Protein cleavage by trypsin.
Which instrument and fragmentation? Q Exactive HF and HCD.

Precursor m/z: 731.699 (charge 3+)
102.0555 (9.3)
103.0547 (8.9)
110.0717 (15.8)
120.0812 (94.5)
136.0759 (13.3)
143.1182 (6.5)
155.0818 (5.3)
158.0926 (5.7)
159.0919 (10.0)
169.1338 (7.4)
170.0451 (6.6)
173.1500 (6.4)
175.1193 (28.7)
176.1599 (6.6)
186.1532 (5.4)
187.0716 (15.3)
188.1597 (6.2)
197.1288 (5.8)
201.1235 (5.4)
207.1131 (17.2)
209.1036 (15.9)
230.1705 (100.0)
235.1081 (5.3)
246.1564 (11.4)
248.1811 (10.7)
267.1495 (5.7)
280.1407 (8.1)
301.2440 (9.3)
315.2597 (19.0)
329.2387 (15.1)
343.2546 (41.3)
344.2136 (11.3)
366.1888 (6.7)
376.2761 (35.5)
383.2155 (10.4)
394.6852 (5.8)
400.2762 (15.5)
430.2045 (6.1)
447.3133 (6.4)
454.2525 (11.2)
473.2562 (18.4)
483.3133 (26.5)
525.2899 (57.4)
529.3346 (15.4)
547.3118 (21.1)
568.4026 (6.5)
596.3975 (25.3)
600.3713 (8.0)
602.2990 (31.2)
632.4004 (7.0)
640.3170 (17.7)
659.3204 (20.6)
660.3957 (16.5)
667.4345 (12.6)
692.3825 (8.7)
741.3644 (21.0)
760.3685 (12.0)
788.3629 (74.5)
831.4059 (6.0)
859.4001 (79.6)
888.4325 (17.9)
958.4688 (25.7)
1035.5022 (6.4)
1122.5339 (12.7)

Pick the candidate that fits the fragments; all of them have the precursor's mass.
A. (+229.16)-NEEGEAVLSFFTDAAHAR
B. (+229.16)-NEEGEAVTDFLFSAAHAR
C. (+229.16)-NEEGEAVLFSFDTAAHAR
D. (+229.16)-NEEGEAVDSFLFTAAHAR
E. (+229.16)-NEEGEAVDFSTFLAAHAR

It is A, (+229.16)-NEEGEAVLSFFTDAAHAR.

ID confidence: firm, 99%
What each peak is: [(102.0555, "imm(E)"), (110.0717, "imm(H)"), (120.0812, "imm(F)"), (158.0926, "y1-NH3"), (175.1193, "y1"), (187.0716, "internal-EG"), (201.1235, "internal-LS"), (207.1131, "internal-SF-CO"), (209.1036, "internal-AH"), (230.1705, "intact tag"), (235.1081, "internal-SF"), (246.1564, "y2"), (280.1407, "internal-AAH"), (344.2136, "b1"), (366.1888, "y3-NH3"), (383.2155, "y3"), (454.2525, "y4"), (473.2562, "b2"), (525.2899, "y5"), (602.2990, "b3"), (640.3170, "y6"), (659.3204, "b4"), (741.3644, "y7"), (760.3685, "a5"), (788.3629, "b5"), (831.4059, "a6"), (859.4001, "b6"), (888.4325, "y8"), (958.4688, "b7"), (1035.5022, "y9"), (1122.5339, "y10")]